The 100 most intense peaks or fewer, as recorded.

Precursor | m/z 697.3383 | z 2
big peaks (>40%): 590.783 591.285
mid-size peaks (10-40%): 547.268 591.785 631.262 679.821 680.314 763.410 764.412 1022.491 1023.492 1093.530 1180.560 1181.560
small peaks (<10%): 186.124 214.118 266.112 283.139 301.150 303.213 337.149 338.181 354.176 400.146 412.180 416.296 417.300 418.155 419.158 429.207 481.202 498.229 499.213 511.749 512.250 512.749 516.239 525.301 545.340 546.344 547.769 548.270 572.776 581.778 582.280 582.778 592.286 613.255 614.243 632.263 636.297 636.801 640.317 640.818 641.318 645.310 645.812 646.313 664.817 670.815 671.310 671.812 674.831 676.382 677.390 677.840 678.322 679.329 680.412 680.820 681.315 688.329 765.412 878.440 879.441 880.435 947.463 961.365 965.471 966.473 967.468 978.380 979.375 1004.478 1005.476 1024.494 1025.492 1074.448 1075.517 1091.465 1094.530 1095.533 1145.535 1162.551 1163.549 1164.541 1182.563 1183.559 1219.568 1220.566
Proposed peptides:
- NVSAGSN[Deamidated]SMELKR | 99%
Modified residues: deamidation on N7 | Formula: C55H96N18O22S | Calculated mass: 1392.6667 Da | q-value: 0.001 | Measured neutral mass: 1392.662 Da
What each peak is:
303.213,y2
416.296,y3
545.340,y4
676.382,y5
763.410,y6
878.440,y7
965.471,y8
1022.491,y9
511.749,y9^2
1093.530,y10
547.268,y10^2
1180.560,y11
590.783,y11^2
640.317,y12^2
214.118,b2
301.150,b3
429.207,b5
516.239,b6
631.262,b7
978.380,b10
1091.465,b11
1219.568,b12
947.463,y8-H2O
1004.478,y9-H2O
1075.517,y10-H2O
1162.551,y11-H2O
581.778,y11-H2O^2
283.139,b3-H2O
354.176,b4-H2O
412.180,b5-NH3
498.229,b6-H2O
499.213,b6-NH3
613.255,b7-H2O
614.243,b7-NH3
1074.448,b11-NH3
186.124,a2
688.329,precursor-H2O^2
417.300,y3+i
512.250,y9^2+i
512.749,y9^2+2i
546.344,y4+i
547.769,y10^2+i
548.270,y10^2+2i
582.280,y11-H2O^2+i
582.778,y11-H2O^2+2i
591.285,y11^2+i
591.785,y11^2+2i
592.286,y11^2+3i
632.263,b7+i
640.818,y12^2+i
641.318,y12^2+2i
677.390,y5+i
764.412,y6+i
765.412,y6+2i
879.441,y7+i
966.473,y8+i
967.468,y8+2i
979.375,b10+i
1005.476,y9-H2O+i
1023.492,y9+i
1024.494,y9+2i
1025.492,y9+3i
1094.530,y10+i
1095.533,y10+2i
1163.549,y11-H2O+i
1181.560,y11+i
1182.563,y11+2i
1183.559,y11+3i
1220.566,b12+i

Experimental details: Digest: trypsin. The peptide ions were fragmented by CID; the mass spectrometer was LTQ Orbitrap Velos.